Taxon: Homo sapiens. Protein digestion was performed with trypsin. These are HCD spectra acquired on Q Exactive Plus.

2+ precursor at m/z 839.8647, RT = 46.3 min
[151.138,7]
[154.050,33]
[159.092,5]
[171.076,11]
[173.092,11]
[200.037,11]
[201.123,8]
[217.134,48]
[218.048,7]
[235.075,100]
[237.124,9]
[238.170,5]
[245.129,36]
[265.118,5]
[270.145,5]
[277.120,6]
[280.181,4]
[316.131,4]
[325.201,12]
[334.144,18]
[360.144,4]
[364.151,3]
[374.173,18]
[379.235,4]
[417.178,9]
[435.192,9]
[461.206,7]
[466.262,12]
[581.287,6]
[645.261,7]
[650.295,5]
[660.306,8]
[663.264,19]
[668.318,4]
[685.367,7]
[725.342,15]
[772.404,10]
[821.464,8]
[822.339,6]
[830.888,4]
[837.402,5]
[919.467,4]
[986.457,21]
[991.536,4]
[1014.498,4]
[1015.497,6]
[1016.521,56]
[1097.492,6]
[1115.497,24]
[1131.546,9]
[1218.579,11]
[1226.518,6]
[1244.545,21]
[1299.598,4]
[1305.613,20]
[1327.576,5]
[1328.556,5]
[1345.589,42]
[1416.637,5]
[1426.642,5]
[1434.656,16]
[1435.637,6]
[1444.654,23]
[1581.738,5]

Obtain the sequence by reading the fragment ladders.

Precursor (2+) at m/z 839.8647: neutral mass 1677.715 Da.

y ladder, read from the C-terminal end, beginning with water plus a proton (19.018):
y1 151.138: +132.120 = K(+4.03)
y2 280.181: +129.043 = E
y3 466.262: +186.081 = W
y4 581.287: +115.025 = D
y5 668.318: +87.031 = S
y6 725.342: +57.024 = G
y8 986.457: +261.115 = maybe F + N; order not shown
y9 1115.497: +129.040 = E
y10 1244.545: +129.048 = E
y11 1345.589: +101.044 = T
y12 1444.654: +99.065 = V
Beyond the last y ion, up to the whole peptide (MH+): 234.07 = maybe C + M, or M(+15.99) + S; order not shown

b series (read from the N-terminus; start 1.007, a proton):
b2 235.075: +234.068 = maybe C + M, or M(+15.99) + S; order not shown
b3 334.144: +99.069 = V
b4 435.192: +101.048 = T

That gives [234.068]VTEE[261.115]GSDWEK[Label:2H(4)]; these steps do not settle the rest.

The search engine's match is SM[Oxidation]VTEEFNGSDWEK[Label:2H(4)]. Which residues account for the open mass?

- SM[Oxidation]: calculated 234.067, observed 234.068
- FN: calculated 261.111, observed 261.115
Total: 1677.713 Da calculated, 1677.715 Da from the precursor.

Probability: 99%
Assigned peaks: y1 (151.138), imm(W) (159.092), b2-CH4SO (171.076), VT internal (201.123), b2 (235.075), b3-CH4SO (270.145), EF internal (277.120), y2 (280.181), b3-H2O (316.131), b3 (334.144), b4-H2O (417.178), b4 (435.192), y3 (466.262), y4 (581.287), y5 (668.318), y6 (725.342), b7-H2O (822.339), y8 (986.457), y9-H2O (1097.492), y9 (1115.497), y10-H2O (1226.518), y10 (1244.545), y11-H2O (1327.576), y11-NH3 (1328.556), y11 (1345.589), y12-H2O (1426.642), y12 (1444.654)